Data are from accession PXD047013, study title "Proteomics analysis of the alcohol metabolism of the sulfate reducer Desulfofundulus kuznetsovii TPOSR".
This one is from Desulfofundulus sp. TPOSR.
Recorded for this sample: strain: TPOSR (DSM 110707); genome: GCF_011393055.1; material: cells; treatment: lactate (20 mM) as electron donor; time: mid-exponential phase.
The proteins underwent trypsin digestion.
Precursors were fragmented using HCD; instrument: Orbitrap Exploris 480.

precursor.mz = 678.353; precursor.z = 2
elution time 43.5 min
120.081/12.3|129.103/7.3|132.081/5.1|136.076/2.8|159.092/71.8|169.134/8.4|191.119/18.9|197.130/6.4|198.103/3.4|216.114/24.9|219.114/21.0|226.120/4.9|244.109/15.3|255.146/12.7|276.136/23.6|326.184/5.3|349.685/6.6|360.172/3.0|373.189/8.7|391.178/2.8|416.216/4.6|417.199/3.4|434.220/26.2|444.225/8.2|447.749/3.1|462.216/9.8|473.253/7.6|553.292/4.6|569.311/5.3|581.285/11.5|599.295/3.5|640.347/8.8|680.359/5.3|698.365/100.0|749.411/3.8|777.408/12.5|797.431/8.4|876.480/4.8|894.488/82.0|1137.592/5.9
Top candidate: AFGWPVPQFAHV, probability 99%
Mods: none
Elemental formula: C68H90N16O14
Calculated mass: 1354.6822 Da
Explained intensity: 89%
Bonds covered: 8 of 11
Precursor neutral mass: 1354.691 Da
Residues the ladder does not order: A1-F2, P7-Q8, H11-V12
Ion assignments: y6 = 698.365, y8 = 894.488, imm W = 159.092, a4 = 434.220, int. GW-28 = 216.114, b3 = 276.136, b2 = 219.114, a2 = 191.119, int. GW = 244.109, y2 = 255.146, imm F = 120.081, int. PQFAH = 581.285, b4 = 462.216, int. PVPQFA = 640.347, int. PQF = 373.189, int. PV-28 = 169.134, y7 = 797.431, int. PQFA = 444.225, y4 = 473.253, y6^2 = 349.685, int. PV = 197.130, y10 = 1137.592, y3 = 326.184, int. PVPQF = 569.311, int. PQ = 226.120, y8^2 = 447.749, int. FGW = 391.178